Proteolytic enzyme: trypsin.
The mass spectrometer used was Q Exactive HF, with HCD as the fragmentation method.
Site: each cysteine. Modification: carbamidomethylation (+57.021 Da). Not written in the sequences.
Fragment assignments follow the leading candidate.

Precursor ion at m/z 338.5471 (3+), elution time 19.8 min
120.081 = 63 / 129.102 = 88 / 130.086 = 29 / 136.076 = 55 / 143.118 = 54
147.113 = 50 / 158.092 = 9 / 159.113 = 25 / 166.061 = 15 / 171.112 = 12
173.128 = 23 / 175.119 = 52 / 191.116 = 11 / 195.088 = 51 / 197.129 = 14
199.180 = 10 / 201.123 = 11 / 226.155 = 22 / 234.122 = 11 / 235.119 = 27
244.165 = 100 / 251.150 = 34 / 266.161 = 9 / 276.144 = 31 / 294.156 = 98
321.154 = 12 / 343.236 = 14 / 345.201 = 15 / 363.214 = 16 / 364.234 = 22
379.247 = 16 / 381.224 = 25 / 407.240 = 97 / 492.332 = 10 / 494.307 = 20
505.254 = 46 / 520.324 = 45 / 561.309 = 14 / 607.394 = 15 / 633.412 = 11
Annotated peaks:
y1-18 129.102
y1-17 130.086
y1 147.113
y3^2+ 191.116
b2 195.088
y2-18 226.155
int(HP) 235.119
y2 244.165
int(IH) 251.150
a3 266.161
b3-18 276.144
b3 294.156
y3-18 363.214
int(LIH) 364.234
a4 379.247
y3 381.224
b4 407.240
a5 492.332
y4 494.307
b5 520.324
y5 607.394
b6 633.412
Candidate sequences: {"HGVLLIHPK": "confident"}
Elemental formula: C48H80N14O10
Calculated mass: 1012.6182 Da
Matched intensity: 64%
Bond coverage: 7 of 8
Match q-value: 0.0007
From protein: Unconventional myosin-VIIb (MYO7B, A0A8D1A6C2)
Position in protein: 2058-2066
Neutral mass: 1012.619 Da
Residues the ladder does not order: H1-G2